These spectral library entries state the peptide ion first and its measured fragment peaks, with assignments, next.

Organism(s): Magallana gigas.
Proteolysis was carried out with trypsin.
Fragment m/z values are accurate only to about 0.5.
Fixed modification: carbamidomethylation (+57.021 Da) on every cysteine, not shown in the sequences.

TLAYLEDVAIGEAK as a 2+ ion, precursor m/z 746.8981
m/z=286.3; y=20; annotation=b3
m/z=347.3; y=12
m/z=404.3; y=47; annotation=y4
m/z=421.4; y=9
m/z=431.1; y=13; annotation=b4-H2O
m/z=449.2; y=13; annotation=b4
m/z=517.3; y=49; annotation=y5
m/z=534.2; y=12; annotation=a5
m/z=544.2; y=22; annotation=b5-H2O
m/z=562.3; y=19; annotation=b5
m/z=588.3; y=51; annotation=y6
m/z=589.3; y=11; annotation=y6 M+1
m/z=604.2; y=12
m/z=633.3; y=10
m/z=639.9; y=27; annotation=y12++
m/z=664.3; y=8
m/z=673.2; y=14; annotation=b6-H2O
m/z=687.4; y=19; annotation=y7
m/z=691.4; y=16; annotation=b6
m/z=712.0; y=8
m/z=720.4; y=10
m/z=725.9; y=47
m/z=728.6; y=24
m/z=729.3; y=16
m/z=730.5; y=9
m/z=734.5; y=13
m/z=735.5; y=11
m/z=737.6; y=31; annotation=precursor-H2O++
m/z=802.4; y=50; annotation=y8
m/z=803.3; y=18; annotation=y8 M+1
m/z=806.3; y=11; annotation=b7
m/z=810.5; y=15
m/z=853.6; y=66
m/z=873.3; y=9
m/z=874.6; y=10
m/z=887.4; y=19; annotation=b8-H2O
m/z=895.6; y=10
m/z=902.8; y=16
m/z=905.3; y=25; annotation=b8
m/z=906.3; y=8; annotation=b8 M+1
m/z=931.4; y=100; annotation=y9
m/z=932.5; y=47; annotation=y9 M+1
m/z=958.5; y=22; annotation=b9-H2O
m/z=963.2; y=8
m/z=967.3; y=12
m/z=967.9; y=14
m/z=976.3; y=30; annotation=b9
m/z=977.3; y=11; annotation=b9 M+1
m/z=1002.1; y=15
m/z=1011.1; y=28
m/z=1044.5; y=83; annotation=y10
m/z=1045.5; y=26; annotation=y10 M+1
m/z=1071.4; y=16
m/z=1089.5; y=37; annotation=b10
m/z=1090.5; y=16; annotation=b10 M+1
m/z=1128.5; y=8; annotation=b11-H2O
m/z=1146.6; y=19; annotation=b11
m/z=1147.5; y=12; annotation=b11 M+1
m/z=1207.5; y=45; annotation=y11
m/z=1208.6; y=17; annotation=y11 M+1
m/z=1275.5; y=13; annotation=b12
m/z=1276.6; y=11; annotation=b12 M+1
m/z=1278.6; y=49; annotation=y12
m/z=1279.6; y=21; annotation=y12 M+1
Confidence: high, 99%

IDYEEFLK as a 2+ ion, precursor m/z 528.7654
m/z=183.1; y=6
m/z=201.1; y=6; annotation=a2
m/z=229.2; y=22; annotation=b2
m/z=341.3; y=4
m/z=407.4; y=6; annotation=y3
m/z=408.7; y=8
m/z=409.4; y=4
m/z=414.7; y=7
m/z=415.4; y=3
m/z=417.5; y=4
m/z=445.7; y=8
m/z=446.4; y=4
m/z=454.3; y=6
m/z=489.4; y=7
m/z=490.4; y=4
m/z=493.3; y=4
m/z=500.3; y=5
m/z=501.3; y=4
m/z=503.2; y=4; annotation=b4-H2O
m/z=508.1; y=14
m/z=509.2; y=4
m/z=510.4; y=11
m/z=511.3; y=15
m/z=512.3; y=4
m/z=514.5; y=4
m/z=515.5; y=4
m/z=516.6; y=5
m/z=517.4; y=5
m/z=519.1; y=16
m/z=519.9; y=45; annotation=precursor-H2O++
m/z=521.2; y=4
m/z=536.4; y=6; annotation=y4
m/z=547.6; y=5
m/z=564.3; y=5
m/z=587.7; y=7
m/z=588.5; y=11
m/z=590.1; y=5
m/z=602.5; y=10
m/z=603.5; y=5
m/z=621.4; y=5
m/z=622.5; y=4
m/z=623.8; y=7
m/z=628.1; y=8
m/z=632.4; y=4; annotation=b5-H2O
m/z=659.6; y=3
m/z=660.5; y=6
m/z=662.0; y=22
m/z=665.4; y=13; annotation=y5
m/z=667.8; y=12
m/z=668.5; y=23
m/z=669.5; y=7
m/z=670.5; y=5
m/z=681.4; y=4
m/z=684.3; y=8
m/z=685.2; y=9
m/z=715.5; y=5
m/z=716.5; y=4
m/z=719.6; y=11
m/z=825.5; y=6
m/z=828.5; y=100; annotation=y6
m/z=829.5; y=27; annotation=y6 M+1
m/z=910.4; y=5; annotation=b7
m/z=943.5; y=24; annotation=y7
m/z=944.5; y=7; annotation=y7 M+1
Confidence: high, 99%

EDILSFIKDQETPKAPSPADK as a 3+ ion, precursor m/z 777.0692
m/z=455.9; y=13
m/z=549.9; y=13
m/z=609.3; y=10
m/z=614.3; y=21; annotation=y6
m/z=615.5; y=10; annotation=y6 M+1
m/z=626.2; y=21
m/z=635.0; y=13; annotation=y12++
m/z=658.2; y=26
m/z=683.6; y=10
m/z=685.4; y=15; annotation=y7
m/z=690.0; y=15
m/z=692.4; y=17; annotation=y13++
m/z=696.0; y=100; annotation=y19+++
m/z=703.5; y=12
m/z=714.4; y=10
m/z=734.2; y=10
m/z=738.4; y=11
m/z=739.7; y=10
m/z=742.5; y=15
m/z=746.7; y=13
m/z=751.1; y=10
m/z=755.1; y=11
m/z=756.5; y=27; annotation=y14++
m/z=757.4; y=14
m/z=759.5; y=34
m/z=760.5; y=13
m/z=761.7; y=15
m/z=762.5; y=11
m/z=763.1; y=10
m/z=764.3; y=21
m/z=765.2; y=55
m/z=765.9; y=39
m/z=768.3; y=22
m/z=769.0; y=16
m/z=788.5; y=12
m/z=795.5; y=14
m/z=812.8; y=14
m/z=813.5; y=20; annotation=y8
m/z=858.6; y=10; annotation=b15++
m/z=861.6; y=18
m/z=886.6; y=28; annotation=y16++
m/z=887.7; y=10
m/z=903.5; y=14
m/z=910.6; y=20; annotation=y9
m/z=911.6; y=13; annotation=y9 M+1
m/z=920.9; y=11
m/z=921.6; y=19
m/z=930.2; y=72; annotation=y17++
m/z=931.1; y=22
m/z=934.8; y=12
m/z=954.8; y=16
m/z=975.6; y=10
m/z=977.7; y=16
m/z=978.7; y=14
m/z=986.7; y=38; annotation=y18++
m/z=987.6; y=20
m/z=1034.3; y=11
m/z=1042.9; y=10
m/z=1043.6; y=12
m/z=1044.6; y=10
m/z=1062.5; y=10
m/z=1083.6; y=14
m/z=1091.7; y=10
m/z=1092.7; y=18
Confidence: high, 99%